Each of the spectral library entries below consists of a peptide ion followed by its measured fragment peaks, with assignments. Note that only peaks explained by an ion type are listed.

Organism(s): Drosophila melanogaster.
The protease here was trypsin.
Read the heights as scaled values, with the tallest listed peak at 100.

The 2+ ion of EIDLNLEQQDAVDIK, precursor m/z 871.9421
[
129.102   41 y1-18
130.087   19 y1-17
147.113   61 y1
201.124   70 internal ID-28
215.140   100 a2
225.124   59 b2-18
228.136   41 internal LN
229.118   49 internal ID
243.135   22 b2
244.094   22 internal QD
260.199   71 y2
286.142   24 internal DAV
340.152   87 b3-18
343.161   33 internal DLN
358.162   43 b3
375.225   63 y3
453.240   35 b4-18
474.297   31 y4
545.326   39 y5
568.256   25 b5-17
585.293   27 b5
660.364   27 y6
898.457   24 y8-18
899.434   28 y8-17
916.472   41 y8
1045.512   90 y9
1158.599   57 y10
1272.663   32 y11
]
How sure: confident, 99%

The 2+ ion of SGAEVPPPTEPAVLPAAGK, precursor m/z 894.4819
[
129.103   26 y1-18
130.087   13 y1-17
147.113   18 y1
204.135   11 y2
216.099   31 b3
300.157   11 internal AEV
317.149   10 a4
327.130   12 b4-18
345.142   47 b4
443.265   27 y5
444.205   12 b5
522.259   22 internal PPPTE
575.827   15 y12^2
624.357   80 y13^2
672.884   100 y14^2
823.506   27 y9
1150.648   24 y12
1247.708   30 y13
1344.755   98 y14
]
How sure: confident, 99%

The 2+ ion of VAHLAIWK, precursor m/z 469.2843
[
110.072   88 immonium H
129.103   100 y1-18
130.087   47 y1-17
143.119   37 a2
147.114   57 y1
159.093   84 immonium W
171.114   15 b2
308.173   70 b3
333.194   78 y2
384.235   83 y6^2
419.752   37 y7^2
421.260   14 b4
446.279   16 y3
492.296   56 b5
517.312   33 y4
605.380   22 b6
630.403   45 y5
767.460   13 y6
]
How sure: confident, 99%